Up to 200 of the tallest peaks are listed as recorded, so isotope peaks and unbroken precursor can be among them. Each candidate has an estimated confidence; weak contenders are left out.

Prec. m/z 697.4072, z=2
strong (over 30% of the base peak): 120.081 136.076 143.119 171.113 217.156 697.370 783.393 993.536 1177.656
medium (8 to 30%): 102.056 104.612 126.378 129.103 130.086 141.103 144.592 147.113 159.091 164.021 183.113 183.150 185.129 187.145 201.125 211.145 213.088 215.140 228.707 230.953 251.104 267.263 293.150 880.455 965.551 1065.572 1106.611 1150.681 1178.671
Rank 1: LTAERPDPILAVV, 99%
Precursor mass error: +1.6 ppm
Share of listed intensity explained: 58%
Source protein: Biotin carboxylase (SMACR_09567, A0A8S8ZG96)
Observed mass: 1392.800 Da
Cleavage: one end was not made by the enzyme
Annotation: [(102.056, "imm(E)"), (143.119, "AV-CO internal"), (171.113, "AV internal"), (183.150, "PI-CO internal"), (185.129, "LA internal"), (187.145, "a2"), (211.145, "PI internal"), (213.088, "PD internal"), (215.140, "b2"), (217.156, "y2"), (783.393, "b7"), (880.455, "b8"), (993.536, "b9"), (1106.611, "b10"), (1177.656, "b11")]

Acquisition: Material from Sordaria macrospora was analysed. The sample: material: mycelium, biotin affinity-enriched proteins; medium: Biomalt maize medium. Digested with trypsin. Instrument used: Q Exactive HF. The peak lists were processed by MaxQuant, which moves fragments of known charge to their 1+ m/z.